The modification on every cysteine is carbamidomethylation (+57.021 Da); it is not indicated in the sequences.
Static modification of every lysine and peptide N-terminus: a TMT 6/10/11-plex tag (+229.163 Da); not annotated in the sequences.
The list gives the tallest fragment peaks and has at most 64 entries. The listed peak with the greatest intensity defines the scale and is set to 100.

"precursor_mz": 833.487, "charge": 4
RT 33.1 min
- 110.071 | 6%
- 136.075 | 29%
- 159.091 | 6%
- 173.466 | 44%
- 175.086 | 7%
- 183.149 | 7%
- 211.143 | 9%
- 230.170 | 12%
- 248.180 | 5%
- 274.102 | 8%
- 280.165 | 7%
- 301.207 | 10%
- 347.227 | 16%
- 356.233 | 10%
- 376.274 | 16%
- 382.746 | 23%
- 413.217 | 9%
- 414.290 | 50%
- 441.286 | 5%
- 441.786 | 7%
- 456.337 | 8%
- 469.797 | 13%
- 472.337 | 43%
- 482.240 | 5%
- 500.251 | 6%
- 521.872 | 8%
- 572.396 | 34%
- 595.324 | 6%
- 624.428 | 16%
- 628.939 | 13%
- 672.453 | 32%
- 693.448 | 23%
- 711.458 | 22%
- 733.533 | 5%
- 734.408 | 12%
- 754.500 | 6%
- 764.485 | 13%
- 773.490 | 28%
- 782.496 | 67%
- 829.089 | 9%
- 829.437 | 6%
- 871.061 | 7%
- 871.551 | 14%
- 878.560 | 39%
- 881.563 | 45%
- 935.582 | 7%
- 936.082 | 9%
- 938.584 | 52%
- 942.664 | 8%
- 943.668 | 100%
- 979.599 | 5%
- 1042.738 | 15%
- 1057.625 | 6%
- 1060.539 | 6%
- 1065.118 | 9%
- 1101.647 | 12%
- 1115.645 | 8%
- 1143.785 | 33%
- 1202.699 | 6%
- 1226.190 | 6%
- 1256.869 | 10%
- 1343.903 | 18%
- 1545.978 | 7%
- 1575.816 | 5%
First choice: AIPLSAVGYTGDSNPLW(+15.99)SITVPLKK 0.90
Bonds covered: 19 of 24; Protein match: Glucoamylase (CTHT_0002240, G0RZA2); Protein positions: 598-622; Stretches of unproven order: P3-L4, G11-S13, P15-L16, P22-L23
Peak annotations:
136.075 imm(Y)
159.091 imm(W)
183.149 IP-CO internal
211.143 IP internal
230.170 tag ion
274.102 TGD internal
301.207 b1
376.274 y1
413.217 PLW(+15.99) internal
414.290 b2
472.337 y4++
500.251 PLW(+15.99)S internal
521.872 y5++
572.396 y6++
624.428 b4
628.939 y7++
672.453 y8++
693.448 b5-H2O
711.458 b5
733.533 y2
754.500 a6
764.485 b6-H2O
773.490 y9++
782.496 b6
878.560 y11++
881.563 b7
935.582 y12++
936.082 y12++ iso1
938.584 b8
943.668 y4
1042.738 y5
1065.118 y15++
1101.647 b9
1115.645 y16++
1143.785 y6
1202.699 b10
1256.869 y7
1343.903 y8
1545.978 y9
1575.816 b14

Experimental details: In terms of species, the sample is from Thermochaetoides thermophila. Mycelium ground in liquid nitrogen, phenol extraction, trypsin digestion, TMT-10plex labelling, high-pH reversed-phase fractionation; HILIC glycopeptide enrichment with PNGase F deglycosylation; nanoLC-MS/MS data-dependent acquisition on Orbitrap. Sample details: strain: CGMCC 3.17990; material: mycelium; medium: CCM medium; time: 3 days growth; temperature: 30, 50 and 55 °C mixed in one TMT set; fraction: 17. Proteins were proteolysed with trypsin. For these measurements the instrument was Q Exactive Plus and fragmentation was done by HCD.